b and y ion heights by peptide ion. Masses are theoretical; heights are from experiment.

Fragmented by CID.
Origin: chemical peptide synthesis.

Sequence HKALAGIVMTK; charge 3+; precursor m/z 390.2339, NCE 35
147.1128	5	y1
169.1028	1	b3 2+
190.1041	1	y3 2+
225.6448	5	b4 2+
239.6383	14	y4 2+
248.1605	15	y2
261.1634	15	b5 2+
266.1612	2	b2
289.6741	4	b6 2+
296.1804	8	y5 2+
324.6911	3	y6 2+
337.1983	11	b3
346.2161	42	b7 2+
360.2097	6	y7 2+
379.2010	41	y3
395.7503	5	b8 2+
416.7517	1	y8 2+
450.2823	9	b4
452.2702	1	y9 2+
461.2706	5	b9 2+
478.2694	100	y4
511.7944	6	b10 2+
516.3177	5	y10 2+
521.3195	19	b5
578.3409	15	b6
591.3535	10	y5
648.3749	33	y6
691.4250	11	b7
719.4120	5	y7
790.4934	2	b8
832.4961	1	y8
903.5332	1	y9
921.5339	1	b9

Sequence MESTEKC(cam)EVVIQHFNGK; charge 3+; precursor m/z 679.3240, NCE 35
204.1343	1	y2
233.1264	5	y4 2+
261.0904	12	b2
301.6559	3	y5 2+
318.1772	6	y3
348.1224	4	b3
365.6852	2	y6 2+
422.2272	16	y7 2+
433.6728	1	b7 2+
449.1701	3	b4
465.2456	16	y4
471.7614	12	y8 2+
498.1941	6	b8 2+
521.2957	13	y9 2+
547.7283	18	b9 2+
578.2126	9	b5
597.2625	16	b10 2+
602.3045	35	y5
653.8045	6	b11 2+
665.8323	8	y11 2+
706.3076	2	b6
717.8338	2	b12 2+
729.8798	11	y12 2+
730.3631	40	y6
786.3633	13	b13 2+
794.4011	9	y13 2+
843.4471	43	y7
859.8975	4	b14 2+
888.4409	100	y15 2+
916.9189	10	b15 2+
942.5156	19	y8
945.4297	11	b16 2+
952.9622	23	y16 2+
995.3809	14	b8
1041.5840	4	y9
1094.4492	20	b9
1170.6266	1	y10
1193.5177	17	b10
1306.6018	3	b11
1330.6572	2	y11
1434.6603	3	b12
1458.7522	1	y12
1571.7192	1	b13
1587.7948	1	y13

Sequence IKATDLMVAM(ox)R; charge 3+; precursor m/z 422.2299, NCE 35
121.5968	1	b2 2+
157.1153	2	b3 2+
175.1190	6	y1
197.0994	10	y3 2+
242.1863	6	b2
246.6336	48	y4 2+
265.1526	1	b5 2+
312.1538	28	y5 2+
313.2234	5	b3
321.6947	26	b6 2+
322.1544	26	y2
368.6959	8	y6 2+
387.2149	56	b7 2+
393.1915	100	y3
426.2093	1	y7 2+
436.7491	49	b8 2+
472.2677	11	b9 2+
492.2599	86	y4
512.2517	7	y9 2+
529.2980	6	b5
545.7854	5	b10 2+
576.2992	16	y10 2+
623.3004	11	y5
642.3821	29	b6
773.4226	31	b7
851.4114	1	y7
872.4910	2	b8

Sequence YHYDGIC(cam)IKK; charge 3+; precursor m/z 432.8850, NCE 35
138.1075	1	y2 2+
147.1128	8	y1
151.0684	1	b2 2+
194.6496	1	y3 2+
274.6649	30	y4 2+
275.2078	30	y2
290.1135	1	b4 2+
301.1295	62	b2
318.6243	4	b5 2+
331.2069	5	y5 2+
359.7177	49	y6 2+
375.1663	6	b6 2+
388.2918	23	y3
417.2311	15	y7 2+
455.1816	2	b7 2+
464.1928	6	b3
498.7628	100	y8 2+
511.7237	2	b8 2+
548.3225	82	y4
567.2922	40	y9 2+
575.7711	5	b9 2+
579.2198	20	b4
636.2413	41	b5
661.4066	4	y5
718.4280	12	y6
749.3253	19	b6
833.4550	4	y7
909.3560	3	b7
996.5182	1	y8
1022.4400	6	b8

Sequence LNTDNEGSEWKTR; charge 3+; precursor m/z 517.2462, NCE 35
175.1190	1	y1
228.1343	11	b2
276.1666	2	y2
295.6741	4	y4 2+
329.1819	2	b3
360.1954	1	y5 2+
403.7114	1	y6 2+
404.2616	1	y3
432.2221	6	y7 2+
444.2089	1	b4
496.7434	6	y8 2+
553.7649	8	y9 2+
558.2518	1	b5
590.3409	1	y4
611.2784	11	y10 2+
637.7860	1	b11 2+
661.8022	100	y11 2+
687.2944	1	b6
688.3099	1	b12 2+
718.8237	28	y12 2+
719.3835	28	y5
744.3159	1	b7
806.4155	1	y6
831.3479	1	b8
863.4370	1	y7
960.3905	1	b9
992.4796	1	y8
1106.5225	1	y9
1221.5494	1	y10

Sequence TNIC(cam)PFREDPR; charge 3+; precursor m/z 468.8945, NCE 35
175.1190	3	y1
194.1030	1	y3 2+
216.0979	15	b2
258.6243	1	y4 2+
272.1717	85	y2
329.1819	9	b3
336.6748	1	y5 2+
387.1987	1	y3
410.2090	1	y6 2+
445.2211	2	b7 2+
458.7354	15	y7 2+
489.2126	4	b4
509.7424	1	b8 2+
516.2413	1	y4
538.7507	12	y8 2+
567.2559	100	b9 2+
586.2654	1	b5
595.2928	51	y9 2+
615.7822	1	b10 2+
652.3142	4	y10 2+
672.3423	1	y5
733.3338	1	b6
889.4349	1	b7

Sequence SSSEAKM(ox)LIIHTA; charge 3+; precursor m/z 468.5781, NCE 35
175.0713	7	b2
191.1026	1	y2
221.1264	1	y4 2+
262.1034	1	b3
277.6685	2	y5 2+
295.6426	1	b6 2+
328.1616	2	y3
334.2105	2	y6 2+
369.1603	6	b7 2+
391.1460	2	b4
407.7282	8	y7 2+
425.7024	12	b8 2+
441.2456	39	y4
482.2444	14	b9 2+
507.2943	8	y9 2+
538.7864	1	b10 2+
554.3297	12	y5
571.8156	13	y10 2+
590.2780	4	b6
607.3159	5	b11 2+
615.3315	100	y11 2+
657.8397	1	b12 2+
658.8476	6	y12 2+
667.4138	7	y6
737.3134	3	b7
814.4492	1	y7
850.3975	7	b8
942.5441	1	y8
963.4816	1	b9
1076.5657	1	b10

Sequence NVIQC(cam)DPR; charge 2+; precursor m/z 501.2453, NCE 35
175.1190	4	y1
214.1186	30	b2
272.1717	100	y2
274.1183	1	y4 2+
327.2027	27	b3
338.1476	1	y5 2+
387.1987	4	y3
394.6896	15	y6 2+
444.2238	3	y7 2+
455.2613	8	b4
547.2293	19	y4
615.2919	3	b5
675.2879	50	y5
730.3188	86	b6
788.3719	99	y6
827.3716	1	b7
887.4404	1	y7

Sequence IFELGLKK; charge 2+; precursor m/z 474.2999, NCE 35
147.1128	3	y1
223.1603	1	y4 2+
261.1598	27	b2
275.2078	2	y2
344.2236	1	y6 2+
388.2918	2	y3
390.2024	15	b3
401.2471	1	b7 2+
417.7578	32	y7 2+
445.3133	22	y4
503.2864	3	b4
558.3973	26	y5
560.3079	4	b5
673.3920	8	b6
687.4399	100	y6
801.4869	4	b7
834.5084	30	y7